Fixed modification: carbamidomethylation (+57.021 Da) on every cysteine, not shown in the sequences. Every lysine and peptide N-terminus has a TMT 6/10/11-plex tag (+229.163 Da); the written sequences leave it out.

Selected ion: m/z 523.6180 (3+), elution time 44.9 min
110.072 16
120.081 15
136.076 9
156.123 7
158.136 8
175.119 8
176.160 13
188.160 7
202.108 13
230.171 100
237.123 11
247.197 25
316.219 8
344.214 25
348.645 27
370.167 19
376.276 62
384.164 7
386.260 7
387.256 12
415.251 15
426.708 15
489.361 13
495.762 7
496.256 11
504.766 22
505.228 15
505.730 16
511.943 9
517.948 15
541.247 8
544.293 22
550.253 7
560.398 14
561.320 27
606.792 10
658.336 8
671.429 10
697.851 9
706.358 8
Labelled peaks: 376.276 (y1 +K) | 489.361 (y2 +L) | 560.398 (y3 +A) | 344.214 (b1 +N) | 415.251 (b2 +A) | 544.293 (b3 +E) | 658.336 (b4 +N) | 504.766 (y7-17^2) | 316.219 (a1) | 387.256 (a2) | 230.171 (tag ion)
Best hit: NAENAIEALK + a calcium ion in place of two protons (+37.947 Da) (site open)
Certainty: strong
Observed mass: 1567.832 Da

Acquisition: The biological source of the sample is Mus musculus. Recorded for this sample: strain: C57BL/6 background; material: tibialis anterior muscle; health: mixed: healthy and Duchenne muscular dystrophy models; time: 16 weeks of age; multiplexed genotypes: wild type, mdx, mdx52 (3 mice each); fraction: IEF fraction 49. The proteins underwent trypsin digestion. Instrument: Q Exactive; fragmentation: HCD.